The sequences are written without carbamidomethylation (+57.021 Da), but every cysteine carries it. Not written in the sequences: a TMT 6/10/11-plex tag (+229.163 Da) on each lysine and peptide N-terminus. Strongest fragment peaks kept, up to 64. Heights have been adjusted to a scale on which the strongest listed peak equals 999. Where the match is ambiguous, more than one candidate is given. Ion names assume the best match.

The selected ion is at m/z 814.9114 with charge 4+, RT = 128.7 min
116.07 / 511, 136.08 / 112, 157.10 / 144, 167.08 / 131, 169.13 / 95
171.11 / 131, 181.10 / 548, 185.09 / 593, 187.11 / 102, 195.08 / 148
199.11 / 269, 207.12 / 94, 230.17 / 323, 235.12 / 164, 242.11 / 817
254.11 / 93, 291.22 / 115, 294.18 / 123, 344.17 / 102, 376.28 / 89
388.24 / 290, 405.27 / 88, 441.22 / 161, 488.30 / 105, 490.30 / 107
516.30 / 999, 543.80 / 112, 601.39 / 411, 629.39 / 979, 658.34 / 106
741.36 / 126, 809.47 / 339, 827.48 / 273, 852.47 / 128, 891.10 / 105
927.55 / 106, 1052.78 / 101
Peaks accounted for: 116.07 y1 +P, 388.24 b2 +GT, 516.30 b3 +Q, 629.39 b4 +L, 827.48 b6 +PT, 185.09 y2-H2O, 242.11 y3-H2O, 809.47 b6-H2O, 488.30 a3, 601.39 a4, 171.11 internal PT-CO, 181.10 internal PT-H2O, 199.11 internal PT, 207.12 internal PH-CO, 235.12 internal PH, 294.18 internal PPV, 344.17 internal PVM(ox), 441.22 internal PPVM(ox), 741.36 internal PHTEYI, 136.08 imm(Y), 230.17 tag ion
Rank 1: GTQLPTVS(ph)PSPPVM(ox)IPTVPHTEYIEGSP
Certainty: about even
Could also be: GTQLPTVSPSPPVM(ox)IPTVPHTEYIEGS(ph)P - less likely; GTQLPTVSPS(ph)PPVM(ox)IPTVPHTEYIEGSP - less likely
Observed mass: 3255.616 Da

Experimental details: Organism(s): Mus musculus. Sample conditions: method: TMT labelled, phosphopeptide enrichment, LC-MS/MS. Digested with trypsin. The fragmentation method was HCD.